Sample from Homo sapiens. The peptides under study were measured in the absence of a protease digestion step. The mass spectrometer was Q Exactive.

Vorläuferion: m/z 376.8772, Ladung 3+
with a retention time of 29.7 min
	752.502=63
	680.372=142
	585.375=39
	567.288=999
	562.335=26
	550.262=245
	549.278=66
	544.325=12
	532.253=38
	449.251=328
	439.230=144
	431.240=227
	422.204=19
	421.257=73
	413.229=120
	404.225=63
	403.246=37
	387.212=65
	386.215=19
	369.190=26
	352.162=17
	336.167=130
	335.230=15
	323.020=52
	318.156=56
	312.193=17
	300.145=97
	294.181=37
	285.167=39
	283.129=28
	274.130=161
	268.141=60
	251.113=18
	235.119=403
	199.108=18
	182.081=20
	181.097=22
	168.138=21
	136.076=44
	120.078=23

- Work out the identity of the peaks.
  y1 (182.081), y2 (283.129), y3 (439.230), y4 (567.288), y5 (680.372), b2 (235.119), b3 (336.167), b4 (449.251), b5 (562.335), y3-NH3 (422.204), y4-H2O (549.278), y4-NH3 (550.262), b3-H2O (318.156), b4-H2O (431.240), b5-H2O (544.325), a4 (421.257), int(PT-H2O) (181.097), int(PT) (199.108), int(QR) (285.167), int(PTL-H2O) (294.181), int(PTL) (312.193), int(QRT) (386.215), imm Y (136.076)

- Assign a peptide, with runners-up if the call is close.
  HPTLIQRTY
Probability correct: 0.99